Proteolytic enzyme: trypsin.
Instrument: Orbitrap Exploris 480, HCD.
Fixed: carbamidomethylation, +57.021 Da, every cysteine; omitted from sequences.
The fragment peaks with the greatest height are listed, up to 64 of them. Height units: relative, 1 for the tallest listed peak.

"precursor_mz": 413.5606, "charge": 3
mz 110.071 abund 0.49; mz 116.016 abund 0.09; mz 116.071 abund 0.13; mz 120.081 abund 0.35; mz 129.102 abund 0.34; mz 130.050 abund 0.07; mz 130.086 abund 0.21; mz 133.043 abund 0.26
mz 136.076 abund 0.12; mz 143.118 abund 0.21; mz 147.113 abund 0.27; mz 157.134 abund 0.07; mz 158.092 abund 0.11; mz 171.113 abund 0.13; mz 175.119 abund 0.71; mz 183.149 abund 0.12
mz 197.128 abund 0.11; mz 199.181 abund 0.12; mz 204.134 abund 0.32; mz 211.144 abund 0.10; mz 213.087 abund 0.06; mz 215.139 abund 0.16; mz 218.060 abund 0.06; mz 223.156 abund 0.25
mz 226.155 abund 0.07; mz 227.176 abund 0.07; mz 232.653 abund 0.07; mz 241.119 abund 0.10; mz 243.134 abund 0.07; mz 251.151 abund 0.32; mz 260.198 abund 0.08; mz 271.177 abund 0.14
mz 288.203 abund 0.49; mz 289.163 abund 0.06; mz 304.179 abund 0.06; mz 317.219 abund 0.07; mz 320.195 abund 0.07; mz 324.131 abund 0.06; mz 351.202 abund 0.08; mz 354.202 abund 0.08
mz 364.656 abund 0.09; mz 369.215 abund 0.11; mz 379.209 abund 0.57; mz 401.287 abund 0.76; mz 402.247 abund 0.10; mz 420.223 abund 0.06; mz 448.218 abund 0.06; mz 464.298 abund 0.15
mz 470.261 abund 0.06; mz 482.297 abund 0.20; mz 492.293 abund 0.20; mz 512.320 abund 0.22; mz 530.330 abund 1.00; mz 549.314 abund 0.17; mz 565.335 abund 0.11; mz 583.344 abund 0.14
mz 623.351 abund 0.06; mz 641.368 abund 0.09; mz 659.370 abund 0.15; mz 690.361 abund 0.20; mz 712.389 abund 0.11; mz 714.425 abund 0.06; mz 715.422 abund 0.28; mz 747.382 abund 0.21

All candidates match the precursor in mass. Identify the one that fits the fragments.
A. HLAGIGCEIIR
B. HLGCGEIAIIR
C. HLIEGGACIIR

Best fit: A
Ion types: b and y; matched: 10 for A, 4 for B and 4 for C.

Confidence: confident
Explained peaks:
110.071 → Imm-H
133.043 → Imm-C(cam)
143.118 → internal GI-CO
158.092 → y1-NH3
171.113 → internal GI
175.119 → y1
199.181 → internal II-CO
215.139 → internal EI-CO
218.060 → internal GC
223.156 → a2
227.176 → internal II
243.134 → internal EI
251.151 → b2
271.177 → y2-NH3
288.203 → y2
304.179 → b3-H2O
379.209 → b4
401.287 → y3
464.298 → a5
492.293 → b5
512.320 → y4-H2O
530.330 → y4
549.314 → b6
690.361 → y5
747.382 → y6